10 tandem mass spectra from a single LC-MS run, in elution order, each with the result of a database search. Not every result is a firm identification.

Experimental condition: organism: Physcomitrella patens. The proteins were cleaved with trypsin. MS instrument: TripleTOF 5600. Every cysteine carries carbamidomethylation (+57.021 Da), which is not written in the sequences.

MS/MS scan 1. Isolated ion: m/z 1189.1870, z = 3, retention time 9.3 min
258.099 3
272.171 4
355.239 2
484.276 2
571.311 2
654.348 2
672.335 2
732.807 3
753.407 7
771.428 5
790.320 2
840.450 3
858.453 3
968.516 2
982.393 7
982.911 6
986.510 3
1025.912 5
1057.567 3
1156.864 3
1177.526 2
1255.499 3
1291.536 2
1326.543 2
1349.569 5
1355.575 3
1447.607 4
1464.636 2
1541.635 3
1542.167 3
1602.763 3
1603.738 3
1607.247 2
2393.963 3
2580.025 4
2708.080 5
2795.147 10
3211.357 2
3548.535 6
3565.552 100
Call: LLQESTVSGAADNQTSPSAEDGTCY[Phospho]ETSARSPR [0.75] / LLQESTVSGAADNQTSPSAEDGTCYETSARS[Phospho]PR [0.10] / something unlisted [0.15]
Too few site-determining ions to place the modification firmly.
Assigned peaks under the best match:
258.099 3 unassigned
272.171 4 y2
355.239 2 b3
484.276 2 b4
571.311 2 b5
654.348 2 b6-H2O
672.335 2 unassigned
732.807 3 y12 2+
753.407 7 b7-H2O
771.428 5 b7
790.320 2 y13 2+
840.450 3 b8-H2O
858.453 3 b8
968.516 2 b10-H2O
982.393 7 y17 2+
982.911 6 unassigned
986.510 3 b10
1025.912 5 y18 2+
1057.567 3 b11
1156.864 3 unassigned
1177.526 2 unassigned
1255.499 3 unassigned
1291.536 2 unassigned
1326.543 2 unassigned
1349.569 5 unassigned
1355.575 3 unassigned
1447.607 4 y27 2+
1464.636 2 unassigned
1541.635 3 y29 2+
1542.167 3 unassigned
1602.763 3 b16
1603.738 3 unassigned
1607.247 2 unassigned
2393.963 3 y21
2580.025 4 y23
2708.080 5 y25
2795.147 10 y26
3211.357 2 y30
3548.535 6 unassigned
3565.552 100 precursor

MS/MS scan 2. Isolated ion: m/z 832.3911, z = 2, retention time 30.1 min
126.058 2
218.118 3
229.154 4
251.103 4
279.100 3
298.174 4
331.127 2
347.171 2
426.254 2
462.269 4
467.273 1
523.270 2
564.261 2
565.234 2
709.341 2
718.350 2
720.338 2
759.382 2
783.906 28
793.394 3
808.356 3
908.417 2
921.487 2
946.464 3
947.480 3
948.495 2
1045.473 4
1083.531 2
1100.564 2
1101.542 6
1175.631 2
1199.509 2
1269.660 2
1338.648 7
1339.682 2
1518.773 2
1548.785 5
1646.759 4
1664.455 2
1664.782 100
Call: DYIGGIHTDKPAS[Phospho]PL [0.85] / DYIGGIHT[Phospho]DKPASPL [0.05]
Too few site-determining ions to place the modification firmly.
Precursor error: +1.3 ppm; Stretches of unproven order: D1-Y2, I3-I6, T8-S13, P14-L15
Assigned peaks under the best match:
126.058 2 unassigned
218.118 3 unassigned
229.154 4 y2
251.103 4 a2
279.100 3 b2
298.174 4 y3-H3PO4
331.127 2 unassigned
347.171 2 unassigned
426.254 2 unassigned
462.269 4 unassigned
467.273 1 unassigned
523.270 2 unassigned
564.261 2 unassigned
565.234 2 unassigned
709.341 2 unassigned
718.350 2 unassigned
720.338 2 unassigned
759.382 2 unassigned
783.906 28 unassigned
793.394 3 unassigned
808.356 3 unassigned
908.417 2 y8
921.487 2 unassigned
946.464 3 unassigned
947.480 3 y9-H3PO4
948.495 2 unassigned
1045.473 4 y9
1083.531 2 b10-NH3
1100.564 2 unassigned
1101.542 6 unassigned
1175.631 2 unassigned
1199.509 2 unassigned
1269.660 2 unassigned
1338.648 7 unassigned
1339.682 2 unassigned
1518.773 2 unassigned
1548.785 5 unassigned
1646.759 4 unassigned
1664.455 2 unassigned
1664.782 100 unassigned

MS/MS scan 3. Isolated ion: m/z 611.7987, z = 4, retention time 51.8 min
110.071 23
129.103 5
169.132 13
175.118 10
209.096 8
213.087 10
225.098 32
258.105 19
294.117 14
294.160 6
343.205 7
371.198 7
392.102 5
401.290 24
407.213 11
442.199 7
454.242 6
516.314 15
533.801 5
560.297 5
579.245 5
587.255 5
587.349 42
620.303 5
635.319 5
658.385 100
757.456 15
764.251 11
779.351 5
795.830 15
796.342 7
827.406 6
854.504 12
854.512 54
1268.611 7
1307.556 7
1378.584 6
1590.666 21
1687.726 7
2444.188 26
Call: SHS[Phospho]ISGDLHGVHAPDPVAADIIR [0.90] / SHSIS[Phospho]GDLHGVHAPDPVAADIIR [0.05]
Too few site-determining ions to place the modification firmly.
Precursor error: +0.5 ppm; Stretches of unproven order: S1-H2, I4-D7, L8-H12, P14-D15
Assigned peaks under the best match:
110.071 23 imm(H)
129.103 5 unassigned
169.132 13 unassigned
175.118 10 y1
209.096 8 unassigned
213.087 10 internal PD
225.098 32 b2
258.105 19 unassigned
294.117 14 b3-H3PO4
294.160 6 unassigned
343.205 7 unassigned
371.198 7 unassigned
392.102 5 b3
401.290 24 y3
407.213 11 unassigned
442.199 7 unassigned
454.242 6 unassigned
516.314 15 y4
533.801 5 y10 2+
560.297 5 unassigned
579.245 5 unassigned
587.255 5 unassigned
587.349 42 y5
620.303 5 unassigned
635.319 5 unassigned
658.385 100 y6
757.456 15 y7
764.251 11 b7
779.351 5 unassigned
795.830 15 b15 2+
796.342 7 unassigned
827.406 6 unassigned
854.504 12 unassigned
854.512 54 y8
1268.611 7 unassigned
1307.556 7 b12
1378.584 6 b13
1590.666 21 b15
1687.726 7 b16
2444.188 26 unassigned

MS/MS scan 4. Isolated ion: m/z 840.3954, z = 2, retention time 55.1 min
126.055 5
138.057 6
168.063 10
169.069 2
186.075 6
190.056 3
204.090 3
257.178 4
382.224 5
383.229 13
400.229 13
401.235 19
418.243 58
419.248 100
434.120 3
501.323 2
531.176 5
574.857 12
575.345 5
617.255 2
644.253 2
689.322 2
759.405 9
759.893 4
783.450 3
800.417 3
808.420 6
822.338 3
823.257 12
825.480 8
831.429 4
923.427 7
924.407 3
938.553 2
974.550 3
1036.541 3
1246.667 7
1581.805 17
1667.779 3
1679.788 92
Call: [Acetyl]-M[Oxidation]EDPLLPTGS[Phospho]GLRR [0.60] / [Acetyl]-M[Oxidation]EDPLLPT[Phospho]GSGLRR [0.30]
Too few site-determining ions to place the modification firmly.
Assigned peaks under the best match:
126.055 5 unassigned
138.057 6 unassigned
168.063 10 unassigned
169.069 2 unassigned
186.075 6 unassigned
190.056 3 b1
204.090 3 unassigned
257.178 4 unassigned
382.224 5 unassigned
383.229 13 unassigned
400.229 13 unassigned
401.235 19 unassigned
418.243 58 unassigned
419.248 100 unassigned
434.120 3 b3
501.323 2 y4
531.176 5 b4
574.857 12 y11-H3PO4 2+
575.345 5 unassigned
617.255 2 unassigned
644.253 2 b5
689.322 2 unassigned
759.405 9 unassigned
759.893 4 unassigned
783.450 3 unassigned
800.417 3 unassigned
808.420 6 unassigned
822.338 3 unassigned
823.257 12 unassigned
825.480 8 y8-H3PO4
831.429 4 unassigned
923.427 7 unassigned
924.407 3 unassigned
938.553 2 y9-H3PO4
974.550 3 unassigned
1036.541 3 y9
1246.667 7 y11
1581.805 17 unassigned
1667.779 3 unassigned
1679.788 92 precursor

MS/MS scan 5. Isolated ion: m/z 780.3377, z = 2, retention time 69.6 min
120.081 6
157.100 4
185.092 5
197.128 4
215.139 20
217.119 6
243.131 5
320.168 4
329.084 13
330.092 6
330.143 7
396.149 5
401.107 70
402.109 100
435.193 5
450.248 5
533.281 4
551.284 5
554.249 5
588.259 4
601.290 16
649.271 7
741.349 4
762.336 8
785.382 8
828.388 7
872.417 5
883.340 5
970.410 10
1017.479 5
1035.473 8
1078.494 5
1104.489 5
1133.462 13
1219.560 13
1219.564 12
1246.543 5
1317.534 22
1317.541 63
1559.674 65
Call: EIPSYSSFTSFS[Phospho]K [0.55] / EIPSYSSFT[Phospho]SFSK [0.25] / EIPSYSSFTS[Phospho]FSK [0.20]
Too few site-determining ions to place the modification firmly.
Assigned peaks under the best match:
120.081 6 imm(F)
157.100 4 unassigned
185.092 5 unassigned
197.128 4 unassigned
215.139 20 a2
217.119 6 unassigned
243.131 5 b2
320.168 4 unassigned
329.084 13 unassigned
330.092 6 unassigned
330.143 7 unassigned
396.149 5 unassigned
401.107 70 unassigned
402.109 100 internal SFS[Phospho]
435.193 5 unassigned
450.248 5 unassigned
533.281 4 unassigned
551.284 5 y5-H3PO4
554.249 5 unassigned
588.259 4 unassigned
601.290 16 unassigned
649.271 7 y5
741.349 4 unassigned
762.336 8 unassigned
785.382 8 y7-H3PO4
828.388 7 unassigned
872.417 5 y8-H3PO4
883.340 5 unassigned
970.410 10 y8
1017.479 5 unassigned
1035.473 8 y9-H3PO4
1078.494 5 unassigned
1104.489 5 unassigned
1133.462 13 y9
1219.560 13 unassigned
1219.564 12 y11-H3PO4
1246.543 5 b11
1317.534 22 unassigned
1317.541 63 y11
1559.674 65 precursor

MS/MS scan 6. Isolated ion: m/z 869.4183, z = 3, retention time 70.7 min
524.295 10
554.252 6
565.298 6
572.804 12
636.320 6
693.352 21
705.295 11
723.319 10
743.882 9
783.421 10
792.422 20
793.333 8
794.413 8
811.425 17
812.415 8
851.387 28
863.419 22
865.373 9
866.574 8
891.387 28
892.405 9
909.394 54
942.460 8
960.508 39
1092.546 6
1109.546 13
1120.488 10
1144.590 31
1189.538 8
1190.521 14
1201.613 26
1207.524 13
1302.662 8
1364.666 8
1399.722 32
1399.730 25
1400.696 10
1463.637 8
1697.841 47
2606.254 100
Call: RLNS[Phospho]ATWPNSPTGPSPAVGAFEAAK [0.98]
Precursor error: +0.2 ppm; Stretches of unproven order: R1-T6, P8-N9, P14-S15, P16-A17, G19-A20, F21-K25
Assigned peaks:
524.295 10 b5-H3PO4
554.252 6 internal PNSPTG
565.298 6 y5
572.804 12 y12 2+
636.320 6 unassigned
693.352 21 y7
705.295 11 b6-H2O
723.319 10 b6
743.882 9 y16 2+
783.421 10 unassigned
792.422 20 y8
793.333 8 unassigned
794.413 8 unassigned
811.425 17 b7-H3PO4
812.415 8 unassigned
851.387 28 unassigned
863.419 22 precursor-H2O 3+
865.373 9 unassigned
866.574 8 unassigned
891.387 28 b7-H2O
892.405 9 unassigned
909.394 54 b7
942.460 8 y19 2+
960.508 39 y10
1092.546 6 unassigned
1109.546 13 b10-H3PO4
1120.488 10 b9
1144.590 31 y12
1189.538 8 unassigned
1190.521 14 unassigned
1201.613 26 y13
1207.524 13 b10
1302.662 8 y14
1364.666 8 b13-H3PO4
1399.722 32 y15
1399.730 25 unassigned
1400.696 10 unassigned
1463.637 8 unassigned
1697.841 47 y18
2606.254 100 unassigned

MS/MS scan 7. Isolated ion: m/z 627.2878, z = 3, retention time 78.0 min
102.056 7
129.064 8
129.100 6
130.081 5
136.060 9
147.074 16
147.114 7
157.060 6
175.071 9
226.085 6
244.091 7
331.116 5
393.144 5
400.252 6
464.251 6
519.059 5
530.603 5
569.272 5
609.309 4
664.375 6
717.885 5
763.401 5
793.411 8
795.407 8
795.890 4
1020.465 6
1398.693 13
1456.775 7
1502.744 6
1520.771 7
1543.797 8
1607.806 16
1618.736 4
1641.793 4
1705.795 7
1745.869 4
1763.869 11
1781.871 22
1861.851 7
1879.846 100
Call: SSS[Phospho]SSSARKEESLGM[Oxidation]LK [0.25] / SSSS[Phospho]SSARKEESLGM[Oxidation]LK [0.25] / SSSSS[Phospho]SARKEESLGM[Oxidation]LK [0.20] / SSSSSS[Phospho]ARKEESLGM[Oxidation]LK [0.10] / something unlisted [0.20]
Too few site-determining ions to place the modification firmly.
Assigned peaks under the best match:
102.056 7 imm(E)
129.064 8 unassigned
129.100 6 unassigned
130.081 5 unassigned
136.060 9 unassigned
147.074 16 a2
147.114 7 y1
157.060 6 b2-H2O
175.071 9 b2
226.085 6 unassigned
244.091 7 b3-H3PO4
331.116 5 unassigned
393.144 5 unassigned
400.252 6 unassigned
464.251 6 y4
519.059 5 unassigned
530.603 5 unassigned
569.272 5 unassigned
609.309 4 unassigned
664.375 6 y6
717.885 5 unassigned
763.401 5 unassigned
793.411 8 y7
795.407 8 unassigned
795.890 4 unassigned
1020.465 6 unassigned
1398.693 13 unassigned
1456.775 7 unassigned
1502.744 6 unassigned
1520.771 7 y14-H2O
1543.797 8 unassigned
1607.806 16 y15-H3PO4
1618.736 4 unassigned
1641.793 4 y15-CH4SO
1705.795 7 y15
1745.869 4 unassigned
1763.869 11 unassigned
1781.871 22 unassigned
1861.851 7 unassigned
1879.846 100 precursor

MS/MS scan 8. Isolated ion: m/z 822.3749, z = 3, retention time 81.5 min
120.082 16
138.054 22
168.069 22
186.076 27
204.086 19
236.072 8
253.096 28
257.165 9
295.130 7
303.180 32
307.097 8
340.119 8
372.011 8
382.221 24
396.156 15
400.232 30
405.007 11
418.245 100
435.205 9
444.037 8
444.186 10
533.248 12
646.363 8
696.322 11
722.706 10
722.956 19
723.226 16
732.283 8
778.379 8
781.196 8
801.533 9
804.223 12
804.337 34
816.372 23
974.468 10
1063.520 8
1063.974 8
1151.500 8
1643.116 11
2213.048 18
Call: DHSLVDETDRHWEQIWDQR [0.60] / something unlisted [0.40]
Assigned peaks:
120.082 16 unassigned
138.054 22 unassigned
168.069 22 unassigned
186.076 27 unassigned
204.086 19 unassigned
236.072 8 unassigned
253.096 28 b2
257.165 9 unassigned
295.130 7 unassigned
303.180 32 y2
307.097 8 unassigned
340.119 8 b3
372.011 8 unassigned
382.221 24 unassigned
396.156 15 unassigned
400.232 30 unassigned
405.007 11 unassigned
418.245 100 unassigned
435.205 9 b4-H2O
444.037 8 unassigned
444.186 10 unassigned
533.248 12 unassigned
646.363 8 unassigned
696.322 11 unassigned
722.706 10 unassigned
722.956 19 unassigned
723.226 16 unassigned
732.283 8 unassigned
778.379 8 unassigned
781.196 8 unassigned
801.533 9 unassigned
804.223 12 unassigned
804.337 34 unassigned
816.372 23 precursor-H2O 3+
974.468 10 y7
1063.520 8 y16 2+
1063.974 8 unassigned
1151.500 8 b10-NH3
1643.116 11 unassigned
2213.048 18 y17

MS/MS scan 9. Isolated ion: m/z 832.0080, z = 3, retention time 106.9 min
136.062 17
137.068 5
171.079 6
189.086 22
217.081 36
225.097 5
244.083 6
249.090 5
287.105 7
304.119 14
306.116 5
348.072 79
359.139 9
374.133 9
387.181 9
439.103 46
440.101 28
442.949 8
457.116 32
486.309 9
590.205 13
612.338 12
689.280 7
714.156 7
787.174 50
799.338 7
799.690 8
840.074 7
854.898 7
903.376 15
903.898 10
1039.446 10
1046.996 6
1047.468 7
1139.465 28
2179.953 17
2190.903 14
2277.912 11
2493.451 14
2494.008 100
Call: SESGGGDVTM[Oxidation]GEAENEFAGS[Phospho]PNKK [0.90]
Precursor error: +0.8 ppm; Stretches of unproven order: S1-E2, G4-D7, T9-S20, P21-K24
Assigned peaks:
136.062 17 unassigned
137.068 5 unassigned
171.079 6 unassigned
189.086 22 a2
217.081 36 b2
225.097 5 unassigned
244.083 6 unassigned
249.090 5 unassigned
287.105 7 unassigned
304.119 14 b3
306.116 5 unassigned
348.072 79 unassigned
359.139 9 unassigned
374.133 9 unassigned
387.181 9 unassigned
439.103 46 unassigned
440.101 28 unassigned
442.949 8 unassigned
457.116 32 unassigned
486.309 9 y4
590.205 13 b7
612.338 12 y6-H3PO4
689.280 7 b8
714.156 7 unassigned
787.174 50 unassigned
799.338 7 precursor-H3PO4 3+
799.690 8 unassigned
840.074 7 unassigned
854.898 7 unassigned
903.376 15 y16 2+
903.898 10 unassigned
1039.446 10 y9-H2O
1046.996 6 unassigned
1047.468 7 unassigned
1139.465 28 y22 2+
2179.953 17 y22-H3PO4
2190.903 14 y21
2277.912 11 y22
2493.451 14 unassigned
2494.008 100 precursor

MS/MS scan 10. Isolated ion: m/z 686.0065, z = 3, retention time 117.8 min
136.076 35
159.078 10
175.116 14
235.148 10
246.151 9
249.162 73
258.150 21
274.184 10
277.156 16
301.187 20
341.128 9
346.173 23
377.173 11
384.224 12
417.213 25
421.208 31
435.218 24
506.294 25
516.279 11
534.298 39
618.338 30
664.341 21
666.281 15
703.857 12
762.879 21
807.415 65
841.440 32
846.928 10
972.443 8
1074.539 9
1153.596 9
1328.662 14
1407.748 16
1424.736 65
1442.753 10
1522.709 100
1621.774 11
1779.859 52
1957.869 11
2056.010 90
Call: YISAVPPPTRS[Phospho]PPHVSDR [0.85] / YISAVPPPT[Phospho]RSPPHVSDR [0.05]
Too few site-determining ions to place the modification firmly.
Precursor error: +1.8 ppm; Stretches of unproven order: Y1-I2, P6-S11, P12-V15, S16-D17
Assigned peaks under the best match:
136.076 35 imm(Y)
159.078 10 internal SA
175.116 14 y1
235.148 10 unassigned
246.151 9 unassigned
249.162 73 a2
258.150 21 unassigned
274.184 10 unassigned
277.156 16 b2
301.187 20 unassigned
341.128 9 unassigned
346.173 23 b3-H2O
377.173 11 y3
384.224 12 unassigned
417.213 25 b4-H2O
421.208 31 unassigned
435.218 24 b4
506.294 25 a5
516.279 11 b5-H2O
534.298 39 b5
618.338 30 unassigned
664.341 21 y12-H3PO4 2+
666.281 15 unassigned
703.857 12 unassigned
762.879 21 unassigned
807.415 65 y7
841.440 32 y16-H3PO4 2+
846.928 10 y15 2+
972.443 8 unassigned
1074.539 9 unassigned
1153.596 9 unassigned
1328.662 14 b12-H2O
1407.748 16 unassigned
1424.736 65 y13-H3PO4
1442.753 10 unassigned
1522.709 100 y13
1621.774 11 y14
1779.859 52 y16
1957.869 11 unassigned
2056.010 90 precursor